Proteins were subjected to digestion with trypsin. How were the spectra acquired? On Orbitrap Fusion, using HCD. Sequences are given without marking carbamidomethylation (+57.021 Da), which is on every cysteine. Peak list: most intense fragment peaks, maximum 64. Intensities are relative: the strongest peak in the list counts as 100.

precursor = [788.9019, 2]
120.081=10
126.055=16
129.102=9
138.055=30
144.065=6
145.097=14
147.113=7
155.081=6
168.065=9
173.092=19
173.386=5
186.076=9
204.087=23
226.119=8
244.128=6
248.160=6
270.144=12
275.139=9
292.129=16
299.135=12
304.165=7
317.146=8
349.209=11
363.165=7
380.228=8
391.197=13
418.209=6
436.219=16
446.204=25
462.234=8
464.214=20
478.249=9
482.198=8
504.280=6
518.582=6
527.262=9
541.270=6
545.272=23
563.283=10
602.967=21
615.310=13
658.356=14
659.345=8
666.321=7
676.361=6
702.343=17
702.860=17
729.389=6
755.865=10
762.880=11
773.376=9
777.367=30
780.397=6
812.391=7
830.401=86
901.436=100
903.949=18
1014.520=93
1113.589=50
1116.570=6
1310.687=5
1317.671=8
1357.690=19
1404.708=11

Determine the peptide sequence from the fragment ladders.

Converting the precursor at m/z 788.9019 (2+) to neutral mass gives 1575.789 Da.

y series, C-terminal residue first, counted from water plus a proton (19.018):
y1 147.113: +128.095 = K
y2 248.160: +101.047 = T
y3 349.209: +101.049 = T
y4 478.249: +129.040 = E
y5 615.310: +137.061 = H
y6 702.343: +87.033 = S
y7 773.376: +71.033 = A
y8 830.401: +57.025 = G
y9 901.436: +71.035 = A
y10 1014.520: +113.084 = L/I
y11 1113.589: +99.069 = V
y13 1317.671: +204.082 = a mass that would fit F + G
y14 1404.708: +87.037 = S
Intact peptide (MH+) less the final y ion: 172.09 = a mass that would fit A + T

b ladder, starting at 1.007 for a proton, read from the N-terminus:
b2 173.092: +172.085 = a mass that would fit A + T
b4 317.146: +144.054 = a mass that would fit G + S
b5 464.214: +147.068 = F
b6 563.283: +99.069 = V
b7 676.361: +113.078 = L/I

Across the two ladders, b 317.146 to the complement of y 1317.671: 57.01 = G

That gives <172.085>SGFVLAGASHETTK; these steps do not settle the rest. Leu and Ile weigh the same, so both are written L.

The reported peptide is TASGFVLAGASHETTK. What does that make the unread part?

TA weighs 172.085, for the gap of 172.085.
Peptide mass: 1575.789 Da (calculated).

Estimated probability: 99%
Interpreted peaks:
mz,ion
147.113,y1
248.160,y2
349.209,y3
478.249,y4
615.310,y5
702.343,y6
773.376,y7
830.401,y8
901.436,y9
1014.520,y10
1113.589,y11
1317.671,y13
659.345,y13^2
1404.708,y14
702.860,y14^2
173.092,b2
317.146,b4
464.214,b5
563.283,b6
676.361,b7
129.102,y1-H2O
812.391,y8-H2O
155.081,b2-H2O
299.135,b4-H2O
446.204,b5-H2O
545.272,b6-H2O
658.356,b7-H2O
729.389,b8-H2O
541.270,b12-H2O^2
145.097,a2
436.219,a5
780.397,parent-NH3^2
292.129,internal SGF
304.165,internal GFV
363.165,internal ASGF
391.197,internal SGFV
120.081,imm. F